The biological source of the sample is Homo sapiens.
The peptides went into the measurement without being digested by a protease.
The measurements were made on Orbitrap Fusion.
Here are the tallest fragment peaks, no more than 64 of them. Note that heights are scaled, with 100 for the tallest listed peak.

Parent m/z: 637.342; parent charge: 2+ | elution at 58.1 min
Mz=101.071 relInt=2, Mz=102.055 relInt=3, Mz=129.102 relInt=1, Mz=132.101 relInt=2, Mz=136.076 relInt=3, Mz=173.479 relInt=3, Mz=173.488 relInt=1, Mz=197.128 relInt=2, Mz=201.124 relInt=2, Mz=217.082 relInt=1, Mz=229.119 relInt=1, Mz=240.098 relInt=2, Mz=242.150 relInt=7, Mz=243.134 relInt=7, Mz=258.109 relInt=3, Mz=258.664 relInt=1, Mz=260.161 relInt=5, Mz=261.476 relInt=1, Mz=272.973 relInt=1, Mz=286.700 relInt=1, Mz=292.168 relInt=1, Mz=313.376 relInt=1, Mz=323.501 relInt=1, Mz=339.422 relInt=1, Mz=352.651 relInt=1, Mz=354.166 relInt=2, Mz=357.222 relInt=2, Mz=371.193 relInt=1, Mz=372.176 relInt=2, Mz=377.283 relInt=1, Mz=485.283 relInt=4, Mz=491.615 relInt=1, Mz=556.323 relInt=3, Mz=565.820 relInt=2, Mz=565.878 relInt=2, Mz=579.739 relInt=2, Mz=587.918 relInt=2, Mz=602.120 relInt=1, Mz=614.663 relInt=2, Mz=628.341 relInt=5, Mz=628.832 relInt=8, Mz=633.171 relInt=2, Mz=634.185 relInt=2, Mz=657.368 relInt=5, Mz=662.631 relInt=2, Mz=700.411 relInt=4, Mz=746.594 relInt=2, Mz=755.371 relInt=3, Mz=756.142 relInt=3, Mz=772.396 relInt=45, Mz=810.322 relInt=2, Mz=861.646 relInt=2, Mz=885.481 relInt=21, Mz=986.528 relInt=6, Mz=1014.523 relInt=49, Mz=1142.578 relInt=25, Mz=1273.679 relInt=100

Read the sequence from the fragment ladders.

Precursor m/z = 637.342, charge = 2+, neutral mass = 1272.669 Da.

b series, read from the N-terminus, beginning at a proton (1.007):
b? 357.222: +356.215 = a stretch that the mass alone does not identify
b? 485.283: +128.061 = Q
b? 556.323: +71.040 = A
b? 657.368: +101.045 = T
b? 772.396: +115.028 = D
b? 885.481: +113.085 = L/I
b? 1014.523: +129.042 = E
b? 1142.578: +128.055 = Q
Remaining mass between the last b ion and MH+ - H2O: 113.09 = L/I

Reading, N- to C-terminus: (356.215 Da)QATDLEQL (unresolved stretches are given as masses). L is written for L/I.

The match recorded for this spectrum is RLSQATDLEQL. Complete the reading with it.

- RLS: calculated 356.217, observed 356.215
Peptide mass: 1272.667 Da (calculated).

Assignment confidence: 0.99
Annotated peaks: 1273.679 (p) | 1014.523 (b9) | 772.396 (b7) | 1142.578 (b10) | 885.481 (b8) | 628.832 (p-NH3++) | 242.150 (y2-H2O) | 243.134 (y2-NH3) | 986.528 (a9) | 657.368 (b6) | 260.161 (y2) | 628.341 (p-H2O++) | 485.283 (b4) | 556.323 (b5) | 755.371 (b7-NH3) | 102.055 (Imm-E) | 258.109 (internal EQ) | 101.071 (Imm-Q) | 201.124 (internal LS) | 240.098 (internal EQ-H2O) | 372.176 (y3-NH3) | 132.101 (y1) | 357.222 (b3) | 371.193 (y3-H2O) | 229.119 (internal DL) | 217.082 (internal TD)